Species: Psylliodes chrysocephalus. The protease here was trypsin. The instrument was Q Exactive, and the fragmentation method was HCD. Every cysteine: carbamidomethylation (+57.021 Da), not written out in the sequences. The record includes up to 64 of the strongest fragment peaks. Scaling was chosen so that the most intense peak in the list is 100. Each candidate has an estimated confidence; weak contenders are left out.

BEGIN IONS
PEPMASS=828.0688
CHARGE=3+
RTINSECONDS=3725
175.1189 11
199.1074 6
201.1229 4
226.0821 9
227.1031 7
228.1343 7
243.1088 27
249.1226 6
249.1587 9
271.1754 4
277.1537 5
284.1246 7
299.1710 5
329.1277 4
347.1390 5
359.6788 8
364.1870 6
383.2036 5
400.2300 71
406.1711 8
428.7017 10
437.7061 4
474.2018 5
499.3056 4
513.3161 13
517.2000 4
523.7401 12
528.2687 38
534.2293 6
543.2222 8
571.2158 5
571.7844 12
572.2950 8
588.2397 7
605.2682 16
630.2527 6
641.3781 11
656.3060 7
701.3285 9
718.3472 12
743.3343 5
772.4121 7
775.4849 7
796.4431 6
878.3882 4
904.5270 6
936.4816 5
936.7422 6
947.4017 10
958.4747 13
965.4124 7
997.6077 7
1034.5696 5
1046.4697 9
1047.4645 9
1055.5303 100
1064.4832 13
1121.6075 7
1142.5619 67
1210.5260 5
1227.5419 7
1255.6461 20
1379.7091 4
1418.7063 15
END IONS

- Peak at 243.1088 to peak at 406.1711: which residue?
  The spacing comes out at 163.0623. That corresponds to tyrosine (Y), residue mass 163.0633.

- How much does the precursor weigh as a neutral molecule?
  The neutral mass is 2481.185 Da, from (m/z − 1.00728) × 3.

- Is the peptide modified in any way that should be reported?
  No, none to report.

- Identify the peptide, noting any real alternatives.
  NQYGAAICSVYISPEGMQIPQR
Reliability: 99%

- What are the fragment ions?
  175.1189 y1
400.2300 y3
513.3161 y4
641.3781 y5
772.4121 y6
958.4747 y8
1055.5303 y9
528.2687 y9(2+)
1142.5619 y10
571.7844 y10(2+)
1255.6461 y11
1418.7063 y12
243.1088 b2
406.1711 b3
534.2293 b5
605.2682 b6
718.3472 b7
878.3882 b8
965.4124 b9
1064.4832 b10
1227.5419 b11
383.2036 y3-NH3
226.0821 b2-NH3
517.2000 b5-NH3
588.2397 b6-NH3
701.3285 b7-NH3
947.4017 b9-H2O
1046.4697 b10-H2O
1047.4645 b10-NH3
1210.5260 b11-NH3
199.1074 internal PE-CO
201.1229 internal IS
227.1031 internal PE
249.1587 internal YI-CO
277.1537 internal YI
284.1246 internal PEG
329.1277 internal CSV-H2O
347.1390 internal CSV
364.1870 internal YIS
543.2222 internal PEGMQ
656.3060 internal PEGMQI

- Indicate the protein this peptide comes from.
  Titin (PSYICH_LOCUS13344, A0A9P0D1M7), residues 139 to 160.

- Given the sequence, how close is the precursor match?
  Theoretical m/z 828.0666; mass error +2.6 ppm.

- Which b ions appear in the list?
  b2, b3, b5, b6, b7, b8, b9, b10 and b11.